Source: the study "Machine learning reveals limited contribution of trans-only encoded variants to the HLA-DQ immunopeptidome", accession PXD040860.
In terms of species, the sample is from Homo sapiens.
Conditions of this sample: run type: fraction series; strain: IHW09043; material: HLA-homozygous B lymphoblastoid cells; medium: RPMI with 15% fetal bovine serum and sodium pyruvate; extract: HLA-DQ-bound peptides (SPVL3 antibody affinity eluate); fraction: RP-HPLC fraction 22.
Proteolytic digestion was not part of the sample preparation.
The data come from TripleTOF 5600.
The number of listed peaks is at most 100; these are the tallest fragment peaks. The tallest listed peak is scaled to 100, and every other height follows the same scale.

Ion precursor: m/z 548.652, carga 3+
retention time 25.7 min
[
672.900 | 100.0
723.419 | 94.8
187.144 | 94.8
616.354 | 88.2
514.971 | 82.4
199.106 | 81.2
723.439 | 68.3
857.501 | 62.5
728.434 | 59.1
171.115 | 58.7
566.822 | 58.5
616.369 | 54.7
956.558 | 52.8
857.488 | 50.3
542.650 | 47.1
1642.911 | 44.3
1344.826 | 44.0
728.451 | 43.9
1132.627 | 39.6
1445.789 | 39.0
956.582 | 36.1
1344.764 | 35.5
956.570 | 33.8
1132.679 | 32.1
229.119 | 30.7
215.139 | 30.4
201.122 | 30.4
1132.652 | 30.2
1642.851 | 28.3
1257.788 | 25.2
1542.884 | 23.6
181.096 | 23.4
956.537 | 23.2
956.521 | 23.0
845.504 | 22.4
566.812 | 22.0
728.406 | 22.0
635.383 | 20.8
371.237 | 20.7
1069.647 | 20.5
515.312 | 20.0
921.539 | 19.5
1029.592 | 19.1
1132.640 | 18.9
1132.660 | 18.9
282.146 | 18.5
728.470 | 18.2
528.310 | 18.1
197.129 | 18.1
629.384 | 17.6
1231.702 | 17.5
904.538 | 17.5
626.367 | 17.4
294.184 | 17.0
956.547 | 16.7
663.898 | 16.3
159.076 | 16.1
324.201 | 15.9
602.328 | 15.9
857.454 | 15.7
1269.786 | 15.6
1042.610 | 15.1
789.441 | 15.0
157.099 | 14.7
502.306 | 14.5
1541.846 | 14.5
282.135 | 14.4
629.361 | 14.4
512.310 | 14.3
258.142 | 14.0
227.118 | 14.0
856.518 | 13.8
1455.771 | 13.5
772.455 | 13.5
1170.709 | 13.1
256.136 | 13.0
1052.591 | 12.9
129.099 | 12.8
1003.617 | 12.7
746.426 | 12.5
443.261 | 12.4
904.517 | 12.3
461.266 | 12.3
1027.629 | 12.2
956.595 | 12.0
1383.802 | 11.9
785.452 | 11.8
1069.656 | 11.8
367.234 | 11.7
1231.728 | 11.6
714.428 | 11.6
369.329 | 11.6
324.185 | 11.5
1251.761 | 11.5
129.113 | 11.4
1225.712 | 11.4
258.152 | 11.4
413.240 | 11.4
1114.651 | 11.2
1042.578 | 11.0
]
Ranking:
#1 TPTLVEVSRSLGKVGT, probability 99%
Chemical formula: C71H126N20O24; Calculated monoisotopic mass: 1642.9254 Da; Bond coverage: 8 of 15; Residues the ladder does not order: S8-L11, G12-T16
Marked peaks:
- y_5, 461.266
- y_9, 904.517
- y_10^2, 502.306
- y_11, 1132.627
- y_11^2, 566.822
- y_12, 1231.702
- y_12^2, 616.354
- y_13, 1344.764
- y_13^2, 672.900
- y_14^2, 723.419
- y_15, 1542.884
- b_2, 199.106
- b_4, 413.240
- b_5, 512.310
- y_2-18, 159.076
- y_3-18, 258.142
- y_5-18, 443.261
- y_13-18^2, 663.898
- y_14-18^2, 714.428
- b_2-18, 181.096
- b_3-18, 282.146
- b_10-18, 1052.591
- a_2, 171.115
- precursor-18^3, 542.650
- imm(R), 129.113